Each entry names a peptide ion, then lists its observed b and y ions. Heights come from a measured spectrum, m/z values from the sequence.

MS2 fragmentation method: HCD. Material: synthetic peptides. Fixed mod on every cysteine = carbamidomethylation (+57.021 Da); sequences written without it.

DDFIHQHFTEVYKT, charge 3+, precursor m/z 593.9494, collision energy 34
120.066|6201 (y(1)+),
231.061|5898 (b(2)+),
248.160|6201 (y(2)+),
378.130|5898 (b(3)+),
411.224|2100 (y(3)+),
447.199|3401 (b(7)++),
491.214|500 (b(4)+),
510.292|900 (y(4)+),
520.733|2900 (b(8)++),
571.257|2800 (b(9)++),
576.788|300 (y(9)++),
628.273|1899 (b(5)+),
635.778|10000 (b(10)++),
639.335|1000 (y(5)+),
645.317|2900 (y(10)++),
685.312|1899 (b(11)++),
701.859|700 (y(11)++),
740.383|1300 (y(6)+),
756.331|1899 (b(6)+),
775.394|400 (y(12)++),
887.451|600 (y(7)+),
893.390|2500 (b(7)+),
1024.510|700 (y(8)+),
1040.458|800 (b(8)+),
1141.506|200 (b(9)+),
1152.568|200 (y(9)+),
1270.549|500 (b(10)+),
1369.617|300 (b(11)+)

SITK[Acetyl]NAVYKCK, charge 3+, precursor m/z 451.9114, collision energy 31
147.113|1000 (y(1)+),
201.123|3000 (b(2)+),
299.655|500 (y(4)++),
307.143|5801 (y(2)+),
384.707|100 (y(6)++),
435.238|2600 (y(3)+),
441.729|500 (y(7)++),
526.781|3000 (y(8)++),
577.305|10000 (y(9)++),
598.302|6802 (y(4)+),
633.847|200 (y(10)++),
657.357|200 (b(6)+),
697.370|3101 (y(5)+),
756.425|300 (b(7)+),
768.407|2800 (y(6)+),
882.450|7900 (y(7)+),
1052.556|400 (y(8)+)

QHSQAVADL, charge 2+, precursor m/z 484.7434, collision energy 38
132.102|10000 (y(1)+),
241.111|800 (b(4)++),
247.129|8301 (y(2)+),
266.125|4199 (b(2)+),
276.630|600 (b(5)++),
318.166|400 (y(3)+),
353.157|3201 (b(3)+),
481.215|3301 (b(4)+),
552.253|8901 (b(5)+),
651.321|2600 (b(6)+),
722.358|500 (b(7)+),
837.385|200 (b(8)+)